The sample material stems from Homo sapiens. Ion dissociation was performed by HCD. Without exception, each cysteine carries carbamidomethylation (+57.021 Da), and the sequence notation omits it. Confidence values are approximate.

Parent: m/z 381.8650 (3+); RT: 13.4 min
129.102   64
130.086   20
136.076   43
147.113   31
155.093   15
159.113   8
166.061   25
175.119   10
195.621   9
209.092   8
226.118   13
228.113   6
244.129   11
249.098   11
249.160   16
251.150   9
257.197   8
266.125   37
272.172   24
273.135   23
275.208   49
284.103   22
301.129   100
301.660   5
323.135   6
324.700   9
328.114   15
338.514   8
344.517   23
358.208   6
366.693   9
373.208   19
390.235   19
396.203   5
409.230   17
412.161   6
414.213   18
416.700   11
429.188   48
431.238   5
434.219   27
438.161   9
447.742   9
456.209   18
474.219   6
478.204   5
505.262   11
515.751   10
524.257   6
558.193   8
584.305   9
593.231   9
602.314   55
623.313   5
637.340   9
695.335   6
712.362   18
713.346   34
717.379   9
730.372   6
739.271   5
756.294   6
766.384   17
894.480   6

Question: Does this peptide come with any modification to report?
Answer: None.

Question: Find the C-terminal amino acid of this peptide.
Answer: The residue is lysine (K).

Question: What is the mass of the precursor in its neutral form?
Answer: 1142.573 Da, from (m/z − 1.00728) × 3.

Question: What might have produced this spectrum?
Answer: LYHQPDDKK - firm

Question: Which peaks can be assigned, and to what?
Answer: 147.113 = y1+ +K, 275.208 = y2+ +K, 390.235 = y3+ +D, 195.621 = y3++, 505.262 = y4+ +D, 602.314 = y5+ +P, 301.660 = y5++, 730.372 = y6+ +Q, 434.219 = y7++ +H, 515.751 = y8++ +Y, 414.213 = b3+ +LYH, 129.102 = y1-H2O+, 130.086 = y1-NH3+, 257.197 = y2-H2O+, 373.208 = y3-NH3+, 244.129 = y4-H2O++, 584.305 = y5-H2O+, 712.362 = y6-H2O+, 713.346 = y6-NH3+, 396.203 = b3-H2O+, 524.257 = b4-H2O+, 249.160 = a2+, 328.114 = internal PDD, 429.188 = internal YHQ, 456.209 = internal PDDK, 478.204 = internal HQPD, 136.076 = Imm-Y

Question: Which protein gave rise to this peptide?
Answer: Heterogeneous nuclear ribonucleoprotein Q (SYNCRIP, O60506), residues 275 to 283 (other genes whose proteins hold it: 1).

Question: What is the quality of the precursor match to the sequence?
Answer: Taking 381.8646 as the calculated m/z, the error equals +1.0 ppm.